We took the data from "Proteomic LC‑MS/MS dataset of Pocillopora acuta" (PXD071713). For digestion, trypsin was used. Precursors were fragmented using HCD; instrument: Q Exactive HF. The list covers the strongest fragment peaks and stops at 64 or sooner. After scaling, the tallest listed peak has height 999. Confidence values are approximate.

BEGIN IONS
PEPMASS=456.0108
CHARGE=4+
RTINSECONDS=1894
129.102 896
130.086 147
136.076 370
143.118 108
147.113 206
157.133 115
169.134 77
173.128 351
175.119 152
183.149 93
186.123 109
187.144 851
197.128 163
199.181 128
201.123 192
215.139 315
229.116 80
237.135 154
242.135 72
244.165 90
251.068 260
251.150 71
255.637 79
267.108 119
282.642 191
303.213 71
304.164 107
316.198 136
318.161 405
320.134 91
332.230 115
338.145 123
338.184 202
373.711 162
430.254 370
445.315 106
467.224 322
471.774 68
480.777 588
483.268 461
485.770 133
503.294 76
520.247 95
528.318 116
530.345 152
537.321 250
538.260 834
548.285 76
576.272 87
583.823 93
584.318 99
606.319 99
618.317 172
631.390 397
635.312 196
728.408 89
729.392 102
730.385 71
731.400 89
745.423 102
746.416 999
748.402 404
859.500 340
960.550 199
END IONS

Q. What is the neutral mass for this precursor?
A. The m/z less the proton mass (1.00728), all multiplied by 4, is 1820.014 Da.

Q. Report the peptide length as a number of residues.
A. Residues: 16.

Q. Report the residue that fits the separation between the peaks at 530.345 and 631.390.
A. It works out to 101.045, which fits threonine (T) (residue mass 101.048).

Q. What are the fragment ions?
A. 147.113 y1+ +K, 303.213 y2+ +R, 530.345 y4+ +NL, 631.390 y5+ +T, 316.198 y5++, 746.416 y6+ +D, 373.711 y6++, 859.500 y7+ +L, 430.254 y7++, 960.550 y8+ +T, 480.777 y8++, 537.321 y9++ +L, 201.123 b2+ +SI, 338.184 b3+ +H, 467.224 b4+ +E, 538.260 b5+ +A, 635.312 b6+ +P, 318.161 b6++, 748.402 b7+ +L, 129.102 y1-H2O+, 130.086 y1-NH3+, 728.408 y6-H2O+, 729.392 y6-NH3+, 471.774 y8-H2O++, 528.318 y9-H2O++, 520.247 b5-H2O+, 730.385 b7-H2O+, 173.128 a2+, 187.144 int LT-CO, 197.128 int LT-H2O, 215.139 int LT, 229.116 int LD, 251.150 int IH, 267.108 int HE, 320.134 int HEA-H2O, 338.145 int HEA

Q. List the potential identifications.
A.
1. SIHEAPLLTLDTNLRK	almost certain

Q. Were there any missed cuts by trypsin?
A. Yes: after R15 (1 in all).

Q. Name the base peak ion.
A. Ion: y6+. m/z: 746.416. Corresponds to the last 6 residues (DTNLRK), charge 1+.

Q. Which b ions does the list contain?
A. b2, b3, b4, b5, b6 and b7.

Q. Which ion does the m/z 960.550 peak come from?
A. Identity of m/z 960.550: y8+ - the last 8 residues (TLDTNLRK), charge 1+.